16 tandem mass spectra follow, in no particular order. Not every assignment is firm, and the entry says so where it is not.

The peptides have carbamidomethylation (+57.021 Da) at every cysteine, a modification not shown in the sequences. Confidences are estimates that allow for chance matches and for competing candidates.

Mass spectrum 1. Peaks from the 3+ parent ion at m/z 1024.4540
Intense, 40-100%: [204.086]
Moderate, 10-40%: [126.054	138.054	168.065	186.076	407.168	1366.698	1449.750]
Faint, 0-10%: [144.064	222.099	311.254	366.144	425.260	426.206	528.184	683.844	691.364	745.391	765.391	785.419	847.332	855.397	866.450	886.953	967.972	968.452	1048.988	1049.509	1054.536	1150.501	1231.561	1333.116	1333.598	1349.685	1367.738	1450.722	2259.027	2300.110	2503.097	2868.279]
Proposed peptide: VVN[+1704.6347]STTGPGEHLR
ID confidence: probable, 90%
Fragment annotation: 138.054 -> ox HexNAc fragment; 144.064 -> ox HexNAc fragment; 168.065 -> ox HexNAc-2H2O; 186.076 -> ox HexNAc-H2O; 204.086 -> ox HexNAc; 366.144 -> ox HexHexNAc; 425.260 -> y3; 528.184 -> ox Hex2HexNAc; 683.844 -> Y0^2; 691.364 -> y6-NH3; 765.391 -> y7; 866.450 -> y8; 886.953 -> Y2^2; 967.972 -> Y3^2; 1048.988 -> Y4^2; 1054.536 -> y10; 1366.698 -> Y0; 2259.027 -> Y5

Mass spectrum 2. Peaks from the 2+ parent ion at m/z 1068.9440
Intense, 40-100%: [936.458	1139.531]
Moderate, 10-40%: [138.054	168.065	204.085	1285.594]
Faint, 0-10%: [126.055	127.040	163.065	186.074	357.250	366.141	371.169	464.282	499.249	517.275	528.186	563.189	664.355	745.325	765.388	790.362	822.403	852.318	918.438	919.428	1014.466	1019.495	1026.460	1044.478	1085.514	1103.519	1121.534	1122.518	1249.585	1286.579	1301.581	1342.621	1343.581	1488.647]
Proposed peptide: N[+1200.4280]GTFCPLK
ID confidence: probable, 90%
Fragment annotation: 138.054 -> ox HexNAc fragment; 168.065 -> ox HexNAc-2H2O; 186.074 -> ox HexNAc-H2O; 204.085 -> ox HexNAc; 357.250 -> y3; 366.141 -> ox HexHexNAc; 517.275 -> y4; 528.186 -> ox Hex2HexNAc; 563.189 -> b5-NH3; 664.355 -> y5; 765.388 -> y6; 790.362 -> b7; 822.403 -> y7; 936.458 -> Y0; 1139.531 -> Y1; 1285.594 -> Y1+Fuc; 1342.621 -> Y2

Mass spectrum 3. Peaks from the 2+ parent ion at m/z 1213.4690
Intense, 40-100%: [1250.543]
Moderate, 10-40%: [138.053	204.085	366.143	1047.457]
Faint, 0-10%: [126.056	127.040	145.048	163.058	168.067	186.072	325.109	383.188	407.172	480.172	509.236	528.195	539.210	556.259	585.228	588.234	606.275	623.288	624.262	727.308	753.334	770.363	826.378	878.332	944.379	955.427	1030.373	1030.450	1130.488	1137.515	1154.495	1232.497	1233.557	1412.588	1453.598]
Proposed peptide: NYFN[+1378.4757]CTTK
ID confidence: probable, 90%
Fragment annotation: 138.053 -> ox HexNAc fragment; 168.067 -> ox HexNAc-2H2O; 204.085 -> ox HexNAc; 366.143 -> ox HexHexNAc; 407.172 -> b3-H2O; 509.236 -> y4; 528.195 -> ox Hex2HexNAc; 623.288 -> y5; 727.308 -> Y2^2; 753.334 -> y6-NH3; 770.363 -> y6; 1047.457 -> Y0; 1250.543 -> Y1; 1453.598 -> Y2

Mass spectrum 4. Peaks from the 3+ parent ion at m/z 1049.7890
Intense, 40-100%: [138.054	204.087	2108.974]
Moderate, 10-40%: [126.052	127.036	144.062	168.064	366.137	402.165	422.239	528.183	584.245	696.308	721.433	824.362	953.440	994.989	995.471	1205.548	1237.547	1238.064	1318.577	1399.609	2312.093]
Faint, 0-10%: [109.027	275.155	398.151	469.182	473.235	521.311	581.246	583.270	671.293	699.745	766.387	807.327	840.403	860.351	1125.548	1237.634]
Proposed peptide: DGIHCLQCNSSLVFGAK carrying about 1241 Da of N-glycan of unsettled composition
ID confidence: probable, 90%
Fragment annotation: 138.054 -> ox HexNAc fragment; 168.064 -> ox HexNAc-2H2O; 204.087 -> ox HexNAc; 366.137 -> ox HexHexNAc; 422.239 -> y4; 521.311 -> y5; 528.183 -> ox Hex2HexNAc; 584.245 -> b10-H2O^2; 696.308 -> b6; 721.433 -> y7; 824.362 -> b7; 953.440 -> Y0^2; 1237.547 -> Y3^2; 1318.577 -> Y4^2; 1399.609 -> Y5^2; 2108.974 -> Y1; 2312.093 -> Y2

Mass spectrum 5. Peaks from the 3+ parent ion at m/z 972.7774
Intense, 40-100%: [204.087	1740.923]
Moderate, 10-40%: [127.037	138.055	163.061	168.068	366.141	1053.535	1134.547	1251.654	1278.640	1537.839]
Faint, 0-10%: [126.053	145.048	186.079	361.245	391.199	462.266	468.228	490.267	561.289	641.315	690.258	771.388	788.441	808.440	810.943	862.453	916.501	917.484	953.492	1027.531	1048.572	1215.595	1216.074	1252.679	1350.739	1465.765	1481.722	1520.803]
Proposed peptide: KFDVANIQN[+1378.4757]FTLK
ID confidence: probable, 90%
Fragment annotation: 138.055 -> ox HexNAc fragment; 168.068 -> ox HexNAc-2H2O; 186.079 -> ox HexNAc-H2O; 204.087 -> ox HexNAc; 361.245 -> y3; 366.141 -> ox HexHexNAc; 391.199 -> b3; 490.267 -> b4; 771.388 -> b7-NH3; 788.441 -> b7; 916.501 -> b8; 1048.572 -> y9; 1053.535 -> Y3^2; 1134.547 -> Y4^2; 1215.595 -> Y5^2; 1278.640 -> b11; 1537.839 -> Y0; 1740.923 -> Y1

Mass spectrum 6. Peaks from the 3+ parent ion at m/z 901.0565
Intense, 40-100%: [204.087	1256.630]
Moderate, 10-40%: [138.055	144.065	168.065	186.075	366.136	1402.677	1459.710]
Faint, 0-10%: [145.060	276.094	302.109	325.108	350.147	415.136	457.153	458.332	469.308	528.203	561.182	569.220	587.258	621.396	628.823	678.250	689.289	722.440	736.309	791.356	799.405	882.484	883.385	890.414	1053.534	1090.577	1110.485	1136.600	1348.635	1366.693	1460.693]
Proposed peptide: GN[+1647.6132]CTYVLVK
ID confidence: probable, 90%
Fragment annotation: 138.055 -> ox HexNAc fragment; 144.065 -> ox HexNAc fragment; 168.065 -> ox HexNAc-2H2O; 186.075 -> ox HexNAc-H2O; 204.087 -> ox HexNAc; 366.136 -> ox HexHexNAc; 415.136 -> b4-H2O; 458.332 -> y4; 621.396 -> y5; 628.823 -> Y1^2; 678.250 -> b6-NH3; 722.440 -> y6; 882.484 -> y7; 890.414 -> b8-NH3; 1053.534 -> Y0; 1256.630 -> Y1; 1402.677 -> Y1+Fuc; 1459.710 -> Y2

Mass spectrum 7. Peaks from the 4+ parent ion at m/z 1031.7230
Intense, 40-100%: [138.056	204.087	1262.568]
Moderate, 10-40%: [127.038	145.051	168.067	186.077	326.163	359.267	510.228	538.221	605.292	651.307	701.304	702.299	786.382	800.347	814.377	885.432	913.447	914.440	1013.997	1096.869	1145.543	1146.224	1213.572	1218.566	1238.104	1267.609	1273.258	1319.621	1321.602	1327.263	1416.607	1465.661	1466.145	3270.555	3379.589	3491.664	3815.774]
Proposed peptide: none found

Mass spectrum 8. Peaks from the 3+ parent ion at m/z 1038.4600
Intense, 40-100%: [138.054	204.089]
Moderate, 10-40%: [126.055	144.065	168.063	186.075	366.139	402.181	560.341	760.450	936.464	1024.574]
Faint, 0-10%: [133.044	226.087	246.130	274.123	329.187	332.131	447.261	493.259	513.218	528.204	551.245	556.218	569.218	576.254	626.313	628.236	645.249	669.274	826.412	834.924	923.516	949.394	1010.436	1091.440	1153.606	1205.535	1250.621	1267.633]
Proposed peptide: CLQNETYTVLTQAK with an N-glycan of about 1445 Da, composition not settled
ID confidence: probable, 90%
Fragment annotation: 133.044 -> a1; 138.054 -> ox HexNAc fragment; 144.065 -> ox HexNAc fragment; 168.063 -> ox HexNAc-2H2O; 186.075 -> ox HexNAc-H2O; 204.089 -> ox HexNAc; 246.130 -> a2; 274.123 -> b2; 329.187 -> y3-NH3; 366.139 -> ox HexHexNAc; 402.181 -> b3; 447.261 -> y4; 560.341 -> y5; 628.236 -> b5-NH3; 760.450 -> y7; 834.924 -> Y0^2; 923.516 -> y8; 936.464 -> Y1^2; 1010.436 -> b8; 1024.574 -> y9; 1153.606 -> y10; 1205.535 -> b10-NH3; 1250.621 -> y11-NH3; 1267.633 -> y11

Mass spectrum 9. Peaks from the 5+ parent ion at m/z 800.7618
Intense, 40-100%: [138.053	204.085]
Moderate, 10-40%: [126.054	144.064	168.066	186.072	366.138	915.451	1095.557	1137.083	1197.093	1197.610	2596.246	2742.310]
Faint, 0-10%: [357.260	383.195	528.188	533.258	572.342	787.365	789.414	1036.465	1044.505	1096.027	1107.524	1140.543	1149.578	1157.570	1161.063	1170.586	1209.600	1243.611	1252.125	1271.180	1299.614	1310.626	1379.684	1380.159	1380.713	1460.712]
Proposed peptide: KKNTSTELMIEPERPSSDK carrying about 1810 Da of N-glycan of unsettled composition
ID confidence: probable, 90%
Fragment annotation: 138.053 -> ox HexNAc fragment; 144.064 -> ox HexNAc fragment; 168.066 -> ox HexNAc-2H2O; 204.085 -> ox HexNAc; 366.138 -> ox HexHexNAc; 528.188 -> ox Hex2HexNAc; 533.258 -> y5; 789.414 -> b7; 915.451 -> y8; 1044.505 -> y9; 1095.557 -> Y0^2; 1140.543 -> y10-NH3; 1157.570 -> y10; 1197.093 -> Y1^2; 1379.684 -> Y3^2; 1460.712 -> Y4^2; 2596.246 -> Y2; 2742.310 -> Y2+Fuc

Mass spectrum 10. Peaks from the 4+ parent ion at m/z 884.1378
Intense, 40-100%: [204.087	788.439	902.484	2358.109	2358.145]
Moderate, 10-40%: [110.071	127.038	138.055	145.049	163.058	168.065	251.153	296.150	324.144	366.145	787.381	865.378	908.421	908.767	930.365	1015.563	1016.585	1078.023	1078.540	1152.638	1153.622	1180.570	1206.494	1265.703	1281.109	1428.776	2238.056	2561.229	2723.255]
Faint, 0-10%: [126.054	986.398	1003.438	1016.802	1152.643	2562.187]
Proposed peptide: HWN[+1378.4757]SSDYLHLNPANFAIR
ID confidence: probable, 90%
Fragment annotation: 110.071 -> immonium H; 138.055 -> ox HexNAc fragment; 168.065 -> ox HexNAc-2H2O; 204.087 -> ox HexNAc; 296.150 -> a2; 324.144 -> b2; 366.145 -> ox HexHexNAc; 788.439 -> y7; 902.484 -> y8; 908.421 -> Y3^3; 986.398 -> b8-NH3; 1003.438 -> b8; 1015.563 -> y9; 1078.023 -> Y0^2; 1152.638 -> y10; 1265.703 -> y11; 1281.109 -> Y2^2; 1428.776 -> y12; 2358.109 -> Y1; 2561.229 -> Y2; 2723.255 -> Y3

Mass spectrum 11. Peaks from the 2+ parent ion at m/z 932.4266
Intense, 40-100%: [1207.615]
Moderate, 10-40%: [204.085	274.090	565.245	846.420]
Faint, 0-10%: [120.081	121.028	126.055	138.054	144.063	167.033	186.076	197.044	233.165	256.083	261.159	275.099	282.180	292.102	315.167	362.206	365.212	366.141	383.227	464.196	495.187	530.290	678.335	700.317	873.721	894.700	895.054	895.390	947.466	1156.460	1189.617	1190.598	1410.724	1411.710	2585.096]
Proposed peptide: FLTPAITSDDK, carrying O-linked sugar of composition HexNAc1Hex1NeuAc1 (+656.228 Da) at an undetermined site
ID confidence: probable, 90%
Fragment annotation: 120.081 -> immonium F; 138.054 -> ox HexNAc fragment; 144.063 -> ox HexNAc fragment; 186.076 -> ox HexNAc-H2O; 204.085 -> ox HexNAc; 233.165 -> a2; 261.159 -> b2; 274.090 -> ox NeuAc-H2O; 282.180 -> PAI internal; 292.102 -> ox NeuAc; 362.206 -> b3; 366.141 -> ox HexHexNAc; 383.227 -> LTPA internal; 464.196 -> y4; 530.290 -> b5; 565.245 -> y5; 678.335 -> y6; 846.420 -> y8; 947.466 -> y9; 1207.615 -> Y0

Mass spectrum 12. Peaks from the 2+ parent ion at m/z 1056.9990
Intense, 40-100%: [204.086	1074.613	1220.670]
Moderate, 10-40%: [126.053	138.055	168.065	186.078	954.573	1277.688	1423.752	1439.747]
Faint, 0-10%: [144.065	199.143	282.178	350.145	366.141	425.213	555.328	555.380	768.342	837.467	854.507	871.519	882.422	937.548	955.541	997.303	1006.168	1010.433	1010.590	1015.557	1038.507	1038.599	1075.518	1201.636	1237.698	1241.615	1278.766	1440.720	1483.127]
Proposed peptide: unknown

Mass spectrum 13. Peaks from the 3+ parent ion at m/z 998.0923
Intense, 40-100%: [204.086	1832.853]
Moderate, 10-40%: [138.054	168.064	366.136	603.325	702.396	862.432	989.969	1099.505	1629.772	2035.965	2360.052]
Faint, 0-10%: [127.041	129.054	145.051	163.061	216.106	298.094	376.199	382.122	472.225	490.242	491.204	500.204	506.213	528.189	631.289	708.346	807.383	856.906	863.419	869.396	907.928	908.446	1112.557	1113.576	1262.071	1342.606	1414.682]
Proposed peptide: TN[+1362.4808]SSQLHCVLNSNR
ID confidence: probable, 90%
Fragment annotation: 138.054 -> ox HexNAc fragment; 168.064 -> ox HexNAc-2H2O; 204.086 -> ox HexNAc; 366.136 -> ox HexHexNAc; 376.199 -> y3; 472.225 -> y4-H2O; 490.242 -> y4; 500.204 -> b5-H2O; 528.189 -> ox Hex2HexNAc; 603.325 -> y5; 702.396 -> y6; 862.432 -> y7; 989.969 -> Y1+Fuc^2; 1099.505 -> Y3^2; 1112.557 -> y9; 1414.682 -> y12; 1629.772 -> Y0; 1832.853 -> Y1; 2035.965 -> Y2; 2360.052 -> Y4

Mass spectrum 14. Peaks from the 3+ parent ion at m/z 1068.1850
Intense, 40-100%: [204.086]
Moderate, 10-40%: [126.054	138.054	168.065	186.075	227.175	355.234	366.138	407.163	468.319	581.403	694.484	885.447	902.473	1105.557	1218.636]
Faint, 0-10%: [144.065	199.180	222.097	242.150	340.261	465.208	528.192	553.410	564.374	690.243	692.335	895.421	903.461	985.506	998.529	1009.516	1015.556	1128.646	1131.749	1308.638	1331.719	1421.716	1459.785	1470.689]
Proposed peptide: no peptide assigned

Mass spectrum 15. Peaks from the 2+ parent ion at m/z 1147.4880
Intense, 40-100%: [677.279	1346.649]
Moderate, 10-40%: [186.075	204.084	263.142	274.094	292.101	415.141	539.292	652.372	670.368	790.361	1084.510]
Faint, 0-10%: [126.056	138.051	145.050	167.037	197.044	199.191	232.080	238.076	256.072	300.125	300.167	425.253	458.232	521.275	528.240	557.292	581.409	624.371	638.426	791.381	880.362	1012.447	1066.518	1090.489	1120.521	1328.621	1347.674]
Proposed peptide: no reliable match

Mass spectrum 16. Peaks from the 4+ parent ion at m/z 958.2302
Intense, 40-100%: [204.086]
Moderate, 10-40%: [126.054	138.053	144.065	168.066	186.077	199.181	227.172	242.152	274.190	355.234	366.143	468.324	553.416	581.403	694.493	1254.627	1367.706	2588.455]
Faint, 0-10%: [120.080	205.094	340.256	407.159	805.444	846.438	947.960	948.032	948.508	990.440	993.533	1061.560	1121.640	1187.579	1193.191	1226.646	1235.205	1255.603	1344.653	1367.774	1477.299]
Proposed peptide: IILQILPLNLTCGKEYLEVR plus an N-glycan near 1445 Da; its composition is open
ID confidence: probable, 90%
Fragment annotation: 138.053 -> ox HexNAc fragment; 144.065 -> ox HexNAc fragment; 168.066 -> ox HexNAc-2H2O; 186.077 -> ox HexNAc-H2O; 199.181 -> a2; 204.086 -> ox HexNAc; 227.172 -> b2; 242.152 -> LQ internal; 274.190 -> y2; 340.256 -> b3; 355.234 -> ILQ internal; 366.143 -> ox HexHexNAc; 468.324 -> b4; 581.403 -> b5; 694.493 -> b6; 846.438 -> y14^2; 993.533 -> y8; 1193.191 -> Y0^2; 1254.627 -> y10; 1367.706 -> y11; 1367.774 -> Y1+Fuc^2; 1477.299 -> Y3^2; 2588.455 -> Y1

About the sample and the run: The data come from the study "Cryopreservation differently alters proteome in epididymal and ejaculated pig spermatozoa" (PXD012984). The sample analysed here came from Sus scrofa domesticus. The sample: material: spermatozoa. Enzyme used for proteolysis: trypsin. Instrument of acquisition: TripleTOF 5600.